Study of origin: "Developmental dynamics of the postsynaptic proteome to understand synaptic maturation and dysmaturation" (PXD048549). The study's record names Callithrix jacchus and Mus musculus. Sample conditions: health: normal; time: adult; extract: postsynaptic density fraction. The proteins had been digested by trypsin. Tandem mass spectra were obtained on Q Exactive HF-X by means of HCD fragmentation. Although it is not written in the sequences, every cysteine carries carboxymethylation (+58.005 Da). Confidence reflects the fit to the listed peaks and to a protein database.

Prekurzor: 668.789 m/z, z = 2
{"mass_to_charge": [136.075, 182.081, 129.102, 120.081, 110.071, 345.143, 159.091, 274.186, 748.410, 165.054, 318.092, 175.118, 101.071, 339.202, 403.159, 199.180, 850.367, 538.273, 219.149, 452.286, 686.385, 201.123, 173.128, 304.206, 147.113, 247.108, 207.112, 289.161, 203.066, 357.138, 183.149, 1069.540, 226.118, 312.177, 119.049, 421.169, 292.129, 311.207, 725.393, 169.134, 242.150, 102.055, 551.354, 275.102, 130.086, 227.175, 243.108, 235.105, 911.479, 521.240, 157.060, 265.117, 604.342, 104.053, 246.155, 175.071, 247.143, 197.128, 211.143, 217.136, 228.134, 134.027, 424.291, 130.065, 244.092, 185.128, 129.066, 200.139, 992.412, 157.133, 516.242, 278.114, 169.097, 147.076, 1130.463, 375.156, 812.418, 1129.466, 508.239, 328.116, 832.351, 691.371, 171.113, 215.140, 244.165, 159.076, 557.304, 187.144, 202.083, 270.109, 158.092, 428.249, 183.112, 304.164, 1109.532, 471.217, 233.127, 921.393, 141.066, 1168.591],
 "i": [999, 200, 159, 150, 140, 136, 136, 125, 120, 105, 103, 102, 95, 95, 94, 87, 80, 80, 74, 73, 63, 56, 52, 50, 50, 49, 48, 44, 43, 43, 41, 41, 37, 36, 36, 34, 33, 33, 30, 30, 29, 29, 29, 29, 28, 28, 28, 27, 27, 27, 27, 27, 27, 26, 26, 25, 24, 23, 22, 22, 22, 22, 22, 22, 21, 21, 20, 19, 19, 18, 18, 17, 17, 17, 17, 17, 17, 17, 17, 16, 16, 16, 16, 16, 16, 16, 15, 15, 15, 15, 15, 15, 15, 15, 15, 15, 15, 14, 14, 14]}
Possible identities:
1. EYQLNDSAAYY (confident, 99%)
Modifications: none
Share of listed intensity explained: 35%
Bond coverage: 5 of 10
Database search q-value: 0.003
Measured neutral mass: 1335.563 Da
Matched peaks:
m/z 182.081: y1
m/z 345.143: y2
m/z 421.169: b3
m/z 850.367: b7
m/z 921.393: b8
m/z 992.412: b9
m/z 275.102: b2-H2O
m/z 403.159: b3-H2O
m/z 516.242: b4-H2O
m/z 832.351: b7-H2O
m/z 102.055: a1
m/z 265.117: a2
m/z 471.217: internal QLND
m/z 101.071: imm Q
m/z 136.075: imm Y